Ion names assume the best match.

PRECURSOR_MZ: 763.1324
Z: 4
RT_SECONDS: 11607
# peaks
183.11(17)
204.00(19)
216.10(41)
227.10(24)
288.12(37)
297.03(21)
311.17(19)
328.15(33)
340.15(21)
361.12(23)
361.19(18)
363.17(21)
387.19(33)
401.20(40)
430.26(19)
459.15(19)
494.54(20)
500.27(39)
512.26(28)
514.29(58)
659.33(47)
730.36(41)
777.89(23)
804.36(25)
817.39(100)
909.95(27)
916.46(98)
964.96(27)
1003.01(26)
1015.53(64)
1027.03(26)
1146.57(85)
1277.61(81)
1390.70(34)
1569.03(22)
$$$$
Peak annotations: 512.26 y4 | 659.33 y5 | 730.36 y6 | 817.39 y7 | 916.46 y8 | 1015.53 y9 | 1146.57 y10 | 1277.61 y11 | 1390.70 y12 | 909.95 y16²⁺ | 387.19 b4 | 500.27 b5 | 964.96 y17-H2O²⁺ | 183.11 b2-H2O | 216.10 int(TN) | 227.10 int(PE) | 288.12 int(TDA) | 328.15 int(PET) | 363.17 int(TNF) | 401.20 int(TDAL)
Proposed peptides:
  VTDALITNFQQPETTLMMVVSAFAEHR: 90%
Modified residues: none
Error: -1.4 ppm
Intensity explained: 72%
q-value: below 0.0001
Source protein: S-adenosylmethionine:tRNA ribosyltransferase-isomerase (queA-2, Q8KCU4)
Protein positions: 294-320
Protein's organism: Chlorobaculum tepidum
Neutral mass: 3048.500 Da
Residues whose order the peaks leave open: V1-A4, I6-Q11, P12-T15, A24-R27

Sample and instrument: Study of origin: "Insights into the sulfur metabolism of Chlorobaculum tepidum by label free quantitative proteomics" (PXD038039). Organism of origin: Chlorobaculum tepidum TLS. Sample details: material: whole cell lysate; time: 20 hours post incubation. For digestion, trypsin was used. These are HCD spectra.